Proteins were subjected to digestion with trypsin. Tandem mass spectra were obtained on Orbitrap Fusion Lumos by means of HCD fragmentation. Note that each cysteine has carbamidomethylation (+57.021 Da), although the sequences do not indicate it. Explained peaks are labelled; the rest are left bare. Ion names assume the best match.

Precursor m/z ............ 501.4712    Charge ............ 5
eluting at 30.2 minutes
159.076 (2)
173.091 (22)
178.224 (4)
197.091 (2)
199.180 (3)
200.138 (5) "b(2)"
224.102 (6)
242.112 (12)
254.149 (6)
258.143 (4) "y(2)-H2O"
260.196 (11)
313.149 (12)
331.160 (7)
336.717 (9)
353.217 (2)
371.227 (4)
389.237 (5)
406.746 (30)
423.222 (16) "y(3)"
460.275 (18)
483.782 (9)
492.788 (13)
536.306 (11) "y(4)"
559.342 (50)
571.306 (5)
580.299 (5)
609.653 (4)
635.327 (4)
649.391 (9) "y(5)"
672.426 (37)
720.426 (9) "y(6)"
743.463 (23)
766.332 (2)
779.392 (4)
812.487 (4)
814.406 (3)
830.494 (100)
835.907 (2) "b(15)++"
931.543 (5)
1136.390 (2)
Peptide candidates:
* AKYTGTEQQHLKGNNIALIFEK (prob. 90%)
Modified residues: none | Molecular formula: C112H179N31O34 | Share of listed intensity explained: 12% | Residues whose order the peaks leave open: A1-K2, Y3-N15, F20-K22